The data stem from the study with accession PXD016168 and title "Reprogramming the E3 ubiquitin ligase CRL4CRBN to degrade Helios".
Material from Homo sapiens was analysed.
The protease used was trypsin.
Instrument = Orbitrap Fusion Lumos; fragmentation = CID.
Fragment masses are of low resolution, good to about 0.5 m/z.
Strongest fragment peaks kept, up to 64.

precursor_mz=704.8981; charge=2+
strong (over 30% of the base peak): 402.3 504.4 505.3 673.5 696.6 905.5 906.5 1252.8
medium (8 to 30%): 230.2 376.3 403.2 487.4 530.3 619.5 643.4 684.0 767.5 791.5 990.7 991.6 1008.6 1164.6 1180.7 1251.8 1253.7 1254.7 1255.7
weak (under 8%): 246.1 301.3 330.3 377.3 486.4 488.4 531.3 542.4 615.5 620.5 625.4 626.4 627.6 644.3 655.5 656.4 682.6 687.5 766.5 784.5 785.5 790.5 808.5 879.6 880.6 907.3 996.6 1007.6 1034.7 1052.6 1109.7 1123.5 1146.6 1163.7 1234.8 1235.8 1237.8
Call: [+229.1629]-GDQLFDQK[+229.1629]
Estimated probability: 99%
Modified residues: a TMT 6/10/11-plex tag on the N-terminus and a TMT 6/10/11-plex tag on K8
Monoisotopic mass: 1407.7764 Da
Precursor error: +3.7 ppm
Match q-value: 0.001
Matched peaks: y1 = 376.3; y1 13C = 377.3; b2 = 402.3; b2 13C = 403.2; y2-H2O = 486.4; y2-NH3 = 487.4; y2-NH3 13C = 488.4; y2 = 504.4; b3 = 530.3; a4 = 615.5; y3 = 619.5; b4-H2O = 625.4; b4-NH3 = 626.4; b4-NH3 13C = 627.6; b4 = 643.4; y4 = 766.5; b5 = 790.5; y5 = 879.6; b6 = 905.5; y6-NH3 = 990.7; y6 = 1007.6